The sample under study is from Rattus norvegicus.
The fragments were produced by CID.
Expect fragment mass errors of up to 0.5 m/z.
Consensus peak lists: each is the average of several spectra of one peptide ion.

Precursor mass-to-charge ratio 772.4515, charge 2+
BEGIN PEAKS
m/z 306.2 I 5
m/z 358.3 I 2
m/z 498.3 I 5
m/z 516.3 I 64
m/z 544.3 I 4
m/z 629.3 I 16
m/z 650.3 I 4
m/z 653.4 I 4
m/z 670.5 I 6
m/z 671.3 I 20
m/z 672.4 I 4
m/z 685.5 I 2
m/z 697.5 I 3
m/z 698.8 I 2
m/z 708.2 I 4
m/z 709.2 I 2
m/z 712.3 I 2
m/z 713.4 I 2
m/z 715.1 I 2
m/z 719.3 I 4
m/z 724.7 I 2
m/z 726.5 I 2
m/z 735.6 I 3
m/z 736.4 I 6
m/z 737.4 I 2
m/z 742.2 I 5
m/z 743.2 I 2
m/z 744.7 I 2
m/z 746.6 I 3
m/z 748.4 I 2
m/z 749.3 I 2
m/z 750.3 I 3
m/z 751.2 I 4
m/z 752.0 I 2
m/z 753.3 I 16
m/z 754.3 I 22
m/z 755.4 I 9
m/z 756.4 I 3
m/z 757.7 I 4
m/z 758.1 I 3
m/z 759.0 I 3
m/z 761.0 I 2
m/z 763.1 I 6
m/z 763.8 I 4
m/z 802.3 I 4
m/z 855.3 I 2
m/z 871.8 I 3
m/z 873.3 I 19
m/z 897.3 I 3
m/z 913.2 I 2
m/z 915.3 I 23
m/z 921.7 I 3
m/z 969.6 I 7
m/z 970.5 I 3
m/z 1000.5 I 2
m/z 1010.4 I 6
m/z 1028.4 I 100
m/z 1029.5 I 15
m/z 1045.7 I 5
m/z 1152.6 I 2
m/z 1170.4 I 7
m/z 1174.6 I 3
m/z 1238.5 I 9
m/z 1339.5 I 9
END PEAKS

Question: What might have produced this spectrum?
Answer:
* IIFPSIMLLPLTW - 99%

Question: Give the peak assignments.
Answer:
y(4) 516.3
y(5) 629.3
b(6) 671.3
b(6) iso1 672.4
y(6) 742.2
y(6) iso1 743.2
b(7) 802.3
y(7)-H2O 855.3
y(7) 873.3
b(8)-H2O 897.3
b(8) 915.3
b(9)-H2O 1010.4
b(9) 1028.4
b(9) iso1 1029.5
y(10) 1170.4
b(11) 1238.5
b(12) 1339.5

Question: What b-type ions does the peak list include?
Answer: b6, b7, b8, b9, b11 and b12.

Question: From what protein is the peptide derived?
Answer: NADH-ubiquinone oxidoreductase chain 4 (Mt-nd4, P05508), residues 4 to 16.

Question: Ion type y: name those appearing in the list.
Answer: y4, y5, y6, y7 and y10.

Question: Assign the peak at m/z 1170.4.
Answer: The peak at m/z 1170.4 is the ion y(10), which here means the last 10 residues (PSIMLLPLTW), charge 1+.